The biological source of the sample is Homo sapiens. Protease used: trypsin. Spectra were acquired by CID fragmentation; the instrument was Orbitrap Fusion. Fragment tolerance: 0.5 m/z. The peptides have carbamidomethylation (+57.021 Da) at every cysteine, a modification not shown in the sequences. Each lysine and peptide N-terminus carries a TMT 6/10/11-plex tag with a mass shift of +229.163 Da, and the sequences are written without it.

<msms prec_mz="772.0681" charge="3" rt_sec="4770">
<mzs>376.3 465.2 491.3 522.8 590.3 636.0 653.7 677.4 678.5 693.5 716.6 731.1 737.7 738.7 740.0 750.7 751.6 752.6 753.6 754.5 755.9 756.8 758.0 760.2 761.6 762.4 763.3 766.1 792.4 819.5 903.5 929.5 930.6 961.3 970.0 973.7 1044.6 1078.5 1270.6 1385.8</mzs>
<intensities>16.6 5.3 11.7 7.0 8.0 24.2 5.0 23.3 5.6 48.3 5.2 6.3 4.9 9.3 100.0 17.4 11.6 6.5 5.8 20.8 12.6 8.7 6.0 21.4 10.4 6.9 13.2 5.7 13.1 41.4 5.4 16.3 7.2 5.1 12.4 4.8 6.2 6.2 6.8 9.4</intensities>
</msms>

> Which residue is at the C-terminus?
Lysine, written K.

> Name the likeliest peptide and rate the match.
RGFAFVTFDDHDSVDK
Reliability: 99%

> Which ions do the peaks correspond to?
[(693.5, "b10^2"), (819.5, "b12^2"), (636.0, "b9^2"), (677.4, "y4"), (376.3, "y1"), (929.5, "y6"), (792.4, "y5"), (970.0, "b15^2"), (491.3, "y2"), (761.6, "b11^2"), (1385.8, "b10"), (930.6, "y6+i"), (522.8, "y7^2"), (1270.6, "b9"), (1044.6, "y7"), (766.1, "parent-18^3"), (678.5, "y4+i"), (903.5, "b14-18^2"), (465.2, "y6^2"), (653.7, "y9^2")]

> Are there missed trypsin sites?
Missed after R1; count 1.

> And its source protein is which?
Heterogeneous nuclear ribonucleoprotein A1 (HNRNPA1, P09651), residues 146 to 161; the same sequence is also encoded elsewhere (other genes: 2).

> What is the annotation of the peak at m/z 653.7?
m/z 653.7 is assigned as y9^2, that is, the last 9 residues (FDDHDSVDK), charge 2+.

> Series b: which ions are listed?
b9, b10, b11, b12 and b15.